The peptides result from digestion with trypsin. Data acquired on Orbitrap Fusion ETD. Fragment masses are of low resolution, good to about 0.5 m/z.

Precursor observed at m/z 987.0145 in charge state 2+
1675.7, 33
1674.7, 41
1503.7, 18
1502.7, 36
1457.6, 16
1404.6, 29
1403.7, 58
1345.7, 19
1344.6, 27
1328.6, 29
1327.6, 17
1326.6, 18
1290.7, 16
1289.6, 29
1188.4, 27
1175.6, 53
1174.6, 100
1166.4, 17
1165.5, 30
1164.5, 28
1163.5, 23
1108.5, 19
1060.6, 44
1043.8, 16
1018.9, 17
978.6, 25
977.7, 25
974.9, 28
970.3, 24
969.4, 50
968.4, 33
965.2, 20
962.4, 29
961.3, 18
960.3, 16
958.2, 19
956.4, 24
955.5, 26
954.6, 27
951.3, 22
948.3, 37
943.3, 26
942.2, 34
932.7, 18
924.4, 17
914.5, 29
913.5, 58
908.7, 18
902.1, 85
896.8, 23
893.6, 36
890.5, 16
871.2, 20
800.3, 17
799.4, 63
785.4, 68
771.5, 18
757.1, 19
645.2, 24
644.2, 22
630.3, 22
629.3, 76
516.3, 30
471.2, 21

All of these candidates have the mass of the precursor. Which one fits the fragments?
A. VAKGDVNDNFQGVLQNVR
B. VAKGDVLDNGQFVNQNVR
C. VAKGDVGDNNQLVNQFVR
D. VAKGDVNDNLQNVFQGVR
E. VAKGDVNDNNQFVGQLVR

A.

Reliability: 99%
Ions assigned:
mz,ion
471.2,b5+
516.3,y4+
629.3,y5+
630.3,y5+ 13C
785.4,y7+
799.4,b8+
800.3,b8+ 13C
902.1,y16++
913.5,y8+
914.5,y8+ 13C
1060.6,y9+
1174.6,y10+
1175.6,y10+ 13C
1188.4,b11+
1289.6,y11+
1290.7,y11+ 13C
1326.6,b13-H2O+
1344.6,b13+
1345.7,b13+ 13C
1403.7,y12+
1404.6,y12+ 13C
1457.6,b14+
1502.7,y13+
1503.7,y13+ 13C
1674.7,y15+
1675.7,y15+ 13C